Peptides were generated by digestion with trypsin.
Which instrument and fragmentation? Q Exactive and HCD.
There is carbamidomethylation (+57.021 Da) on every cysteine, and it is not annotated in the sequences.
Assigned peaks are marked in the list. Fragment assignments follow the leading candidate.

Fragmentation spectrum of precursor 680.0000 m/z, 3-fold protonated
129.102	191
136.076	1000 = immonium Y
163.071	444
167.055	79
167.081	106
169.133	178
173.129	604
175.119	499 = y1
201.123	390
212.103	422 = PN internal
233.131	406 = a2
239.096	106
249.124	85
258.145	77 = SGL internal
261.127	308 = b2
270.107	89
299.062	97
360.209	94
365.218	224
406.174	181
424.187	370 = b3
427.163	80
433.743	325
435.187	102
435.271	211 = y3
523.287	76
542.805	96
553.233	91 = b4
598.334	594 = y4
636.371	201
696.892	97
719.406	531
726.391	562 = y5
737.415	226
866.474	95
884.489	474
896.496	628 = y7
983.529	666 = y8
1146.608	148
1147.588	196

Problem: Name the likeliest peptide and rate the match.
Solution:
1. M[Oxidation]LYEQPNYSGLQYFLR	99%

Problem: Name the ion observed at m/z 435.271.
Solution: At m/z 435.271 the ion is y3, which denotes the last 3 residues (FLR), charge 1+.

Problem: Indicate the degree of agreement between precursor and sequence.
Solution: Theoretical m/z 679.9961; mass error +5.7 ppm.

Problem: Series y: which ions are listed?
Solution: y1, y3, y4, y5, y7 and y8.

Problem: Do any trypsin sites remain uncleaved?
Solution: Missed cleavages: none.